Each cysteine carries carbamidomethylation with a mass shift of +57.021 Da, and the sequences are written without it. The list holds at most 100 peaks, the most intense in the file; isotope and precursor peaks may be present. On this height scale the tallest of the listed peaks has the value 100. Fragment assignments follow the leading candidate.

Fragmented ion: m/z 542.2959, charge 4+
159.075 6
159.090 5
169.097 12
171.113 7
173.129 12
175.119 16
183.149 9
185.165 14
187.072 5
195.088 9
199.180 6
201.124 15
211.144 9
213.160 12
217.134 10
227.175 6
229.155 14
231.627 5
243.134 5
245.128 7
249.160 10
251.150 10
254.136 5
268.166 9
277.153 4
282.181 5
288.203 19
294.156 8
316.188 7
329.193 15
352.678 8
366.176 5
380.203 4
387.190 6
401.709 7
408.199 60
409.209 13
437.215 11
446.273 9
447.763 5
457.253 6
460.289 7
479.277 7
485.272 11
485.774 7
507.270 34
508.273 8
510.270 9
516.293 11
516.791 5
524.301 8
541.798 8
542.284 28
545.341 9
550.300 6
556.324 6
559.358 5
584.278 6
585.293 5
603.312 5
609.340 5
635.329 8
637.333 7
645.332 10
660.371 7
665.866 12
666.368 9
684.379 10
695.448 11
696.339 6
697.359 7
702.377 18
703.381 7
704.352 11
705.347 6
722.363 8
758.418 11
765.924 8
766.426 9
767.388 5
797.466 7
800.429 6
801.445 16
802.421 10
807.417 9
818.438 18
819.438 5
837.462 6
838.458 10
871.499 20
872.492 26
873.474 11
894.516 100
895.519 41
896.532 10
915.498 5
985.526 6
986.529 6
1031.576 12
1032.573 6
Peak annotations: y1 (175.119), y3 (329.193), y4 (457.253), y5 (556.324), y6 (684.379), y7 (797.466), y8 (894.516), y8²⁺ (447.763), y9 (1031.576), y9²⁺ (516.293), y12²⁺ (665.866), y14²⁺ (765.924), b2 (195.088), b3 (294.156), b4 (408.199), b5 (507.270), b5²⁺ (254.136), b6 (635.329), b7 (722.363), b7-H2O (704.352), b7-H2O²⁺ (352.678), a4 (380.203), a5 (479.277), DIH internal (366.176), SIAD internal (387.190), ADIH internal (437.215), b5 13C (508.273), y9²⁺ 13C (516.791), y12²⁺ 13C (666.368), y14²⁺ 13C (766.426), y8 13C (895.519), y9 13C (1032.573)
Peptide: HGVNVQSIADIHPIQVQPGR selected as M+1, 90%
Explained intensity: 43%
From protein: Phosphorylase b kinase regulatory subunit alpha, liver isoform (PHKA2, P46019)
Position in protein: 458-477
Species: Homo sapiens

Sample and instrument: Taxonomy: Homo sapiens. Recorded for this sample: material: high-grade serous ovarian tumour tissue; clinical group: high-grade serous ovarian cancer. Peptides were produced with trypsin as the protease. Which fragmentation method? HCD.